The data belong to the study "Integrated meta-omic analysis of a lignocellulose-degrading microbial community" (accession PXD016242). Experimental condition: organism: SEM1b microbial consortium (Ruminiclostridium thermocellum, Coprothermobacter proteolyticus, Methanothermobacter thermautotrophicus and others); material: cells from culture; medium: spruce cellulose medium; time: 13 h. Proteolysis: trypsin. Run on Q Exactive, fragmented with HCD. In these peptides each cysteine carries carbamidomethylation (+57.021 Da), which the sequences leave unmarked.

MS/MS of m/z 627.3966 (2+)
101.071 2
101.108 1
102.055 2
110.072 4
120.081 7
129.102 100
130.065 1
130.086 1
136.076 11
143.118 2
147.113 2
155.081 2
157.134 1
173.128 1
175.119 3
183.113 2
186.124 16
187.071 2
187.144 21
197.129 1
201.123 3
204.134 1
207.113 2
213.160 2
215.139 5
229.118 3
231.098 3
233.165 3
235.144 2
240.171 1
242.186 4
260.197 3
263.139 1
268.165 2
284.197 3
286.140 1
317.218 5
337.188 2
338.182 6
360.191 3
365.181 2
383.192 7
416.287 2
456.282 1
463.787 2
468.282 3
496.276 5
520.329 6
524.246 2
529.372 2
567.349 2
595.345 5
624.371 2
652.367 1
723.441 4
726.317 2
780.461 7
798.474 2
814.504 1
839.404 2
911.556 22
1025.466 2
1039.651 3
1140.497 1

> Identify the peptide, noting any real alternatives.
1. TLKPGIDLVGKL: 99%

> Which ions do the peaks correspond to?
101.108 is immonium K | 187.144 is a2 | 197.129 is b2-H2O | 215.139 is b2 | 242.186 is y2-H2O | 260.197 is y2 | 268.165 is int(PGI) | 286.140 is int(GID) | 317.218 is y3 | 383.192 is int(PGID) | 416.287 is y4 | 456.282 is y9++ | 496.276 is int(PGIDL) | 520.329 is y10++ | 529.372 is y5 | 595.345 is int(PGIDLV) | 814.504 is y8 | 911.556 is y9 | 1039.651 is y10

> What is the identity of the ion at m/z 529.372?
The identity of the m/z 529.372 peak is y5: the last 5 residues (LVGKL), charge 1+.

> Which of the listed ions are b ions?
b2.

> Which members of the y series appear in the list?
y2, y3, y4, y5, y8, y9 and y10.